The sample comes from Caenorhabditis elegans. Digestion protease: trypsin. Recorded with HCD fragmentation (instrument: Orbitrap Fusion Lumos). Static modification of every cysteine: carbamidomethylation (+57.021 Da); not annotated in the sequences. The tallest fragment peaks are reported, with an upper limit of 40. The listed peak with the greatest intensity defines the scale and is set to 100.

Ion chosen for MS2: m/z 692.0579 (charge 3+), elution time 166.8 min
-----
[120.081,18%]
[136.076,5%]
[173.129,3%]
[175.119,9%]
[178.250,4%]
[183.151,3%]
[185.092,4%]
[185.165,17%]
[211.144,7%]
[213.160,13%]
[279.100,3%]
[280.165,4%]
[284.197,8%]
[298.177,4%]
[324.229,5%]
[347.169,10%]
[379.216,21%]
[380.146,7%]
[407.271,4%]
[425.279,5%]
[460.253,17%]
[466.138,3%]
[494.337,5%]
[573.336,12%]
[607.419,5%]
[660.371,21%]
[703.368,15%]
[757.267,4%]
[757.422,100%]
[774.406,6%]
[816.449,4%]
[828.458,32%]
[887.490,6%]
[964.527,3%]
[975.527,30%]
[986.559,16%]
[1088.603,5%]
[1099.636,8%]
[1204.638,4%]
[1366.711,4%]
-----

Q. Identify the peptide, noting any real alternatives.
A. LVAPLLTYDLFAPSIIGDR
P(correct): 99%
Runners-up: none

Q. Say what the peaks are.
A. {"175.119": "y1+", "347.169": "y3+", "460.253": "y4+", "573.336": "y5+", "660.371": "y6+", "757.422": "y7+", "379.216": "y7++", "828.458": "y8+", "975.527": "y9+", "1088.603": "y10+", "1366.711": "y12+", "213.160": "b2+", "284.197": "b3+", "494.337": "b5+", "607.419": "b6+", "986.559": "b9+", "1099.636": "b10+", "185.165": "a2+", "183.151": "PL-CO internal", "185.092": "PS internal", "211.144": "PL internal", "279.100": "YD internal", "280.165": "PSI-H2O internal", "298.177": "PSI internal", "324.229": "PLL internal", "380.146": "TYD internal", "425.279": "PLLT internal", "703.368": "PLLTYD internal", "120.081": "Imm-F", "136.076": "Imm-Y"}

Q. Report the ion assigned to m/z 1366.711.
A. mz=1366.711; ion=y12+; description=the last 12 residues (YDLFAPSIIGDR), charge 1+

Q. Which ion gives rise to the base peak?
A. The peak at m/z 757.422 is y7+: the last 7 residues (PSIIGDR), charge 1+.

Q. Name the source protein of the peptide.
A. Regulator of chromosome condensation (ran-3, Q18211), residues 135 to 153.

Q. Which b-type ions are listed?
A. b2, b3, b5, b6, b9 and b10.